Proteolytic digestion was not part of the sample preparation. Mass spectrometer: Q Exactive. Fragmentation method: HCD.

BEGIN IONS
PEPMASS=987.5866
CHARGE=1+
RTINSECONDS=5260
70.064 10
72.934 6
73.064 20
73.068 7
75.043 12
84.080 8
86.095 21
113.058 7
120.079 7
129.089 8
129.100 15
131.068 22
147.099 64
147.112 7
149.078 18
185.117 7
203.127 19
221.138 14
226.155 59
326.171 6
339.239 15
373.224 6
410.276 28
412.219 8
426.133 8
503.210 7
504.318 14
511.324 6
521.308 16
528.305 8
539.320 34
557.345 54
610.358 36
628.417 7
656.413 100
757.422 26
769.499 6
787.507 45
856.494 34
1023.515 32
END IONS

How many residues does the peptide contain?
9 amino acid residues.

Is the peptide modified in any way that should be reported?
No reportable modification.

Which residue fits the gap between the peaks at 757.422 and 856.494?
Spacing 99.072 -> valine (V), residue mass 99.068.

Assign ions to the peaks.
imm P: 70.064
imm K-NH3: 84.080
imm L/I: 86.095
imm F: 120.079
internal-PKL: 339.239
internal-PKLA: 410.276
a5: 511.324
b5-H2O: 521.308
b5: 539.320
internal-PKLAF: 557.345
b6: 610.358
internal-PKLAFV: 656.413
b7: 757.422
y7: 787.507
b8: 856.494

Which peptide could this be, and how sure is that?
AEPKLAFVI (99%)

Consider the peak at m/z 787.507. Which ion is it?
m/z 787.507 represents y7, namely the last 7 residues (PKLAFVI), charge 1+.